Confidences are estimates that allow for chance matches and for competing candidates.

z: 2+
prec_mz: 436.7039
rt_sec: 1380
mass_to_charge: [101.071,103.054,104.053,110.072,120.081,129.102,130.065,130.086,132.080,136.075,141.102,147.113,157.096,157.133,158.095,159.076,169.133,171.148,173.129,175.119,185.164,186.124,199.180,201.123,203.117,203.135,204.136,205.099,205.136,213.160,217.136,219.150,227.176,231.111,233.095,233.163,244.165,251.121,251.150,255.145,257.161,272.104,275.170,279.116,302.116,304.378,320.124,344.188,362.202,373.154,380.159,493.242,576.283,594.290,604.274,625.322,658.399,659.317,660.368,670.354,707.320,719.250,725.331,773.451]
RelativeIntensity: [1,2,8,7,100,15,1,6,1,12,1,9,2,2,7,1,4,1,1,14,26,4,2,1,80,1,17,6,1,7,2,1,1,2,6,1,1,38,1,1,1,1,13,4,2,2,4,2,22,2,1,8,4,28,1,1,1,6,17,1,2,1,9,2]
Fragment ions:
imm M	104.05
imm F	120.08
y1-H2O	129.10
y1-NH3	130.09
y1	147.11
int SA	159.08
y2-H2O	186.12
y2	204.14
int MT-CO	205.10
int MT	233.10
a2	251.12
y3-H2O	257.16
y3	275.17
b2	279.12
int TMS-H2O	302.12
int TMS	320.12
y4-H2O	344.19
y4	362.20
b3	380.16
y5	493.24
y6-H2O	576.28
y6	594.29
y7-H2O	707.32
y7	725.33
Putative peptide: FMTMSAGK
Probability: 99%
Mods: none | Molecular formula: C37H61N9O11S2 | Bond coverage: 7 of 7 | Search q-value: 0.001 | Neutral mass: 871.393 Da | Order not fixed by the main ion series: none

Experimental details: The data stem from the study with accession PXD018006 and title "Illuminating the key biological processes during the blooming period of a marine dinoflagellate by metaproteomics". Sampled organism(s): Prorocentrum donghaiense. Recorded for this sample: material: cells (field phytoplankton); setting: coastal sea, dinoflagellate bloom area; extract: tryptic peptides, high-pH reversed-phase fraction. For digestion, trypsin was used. Note that the data were acquired on Q Exactive HF with HCD fragmentation.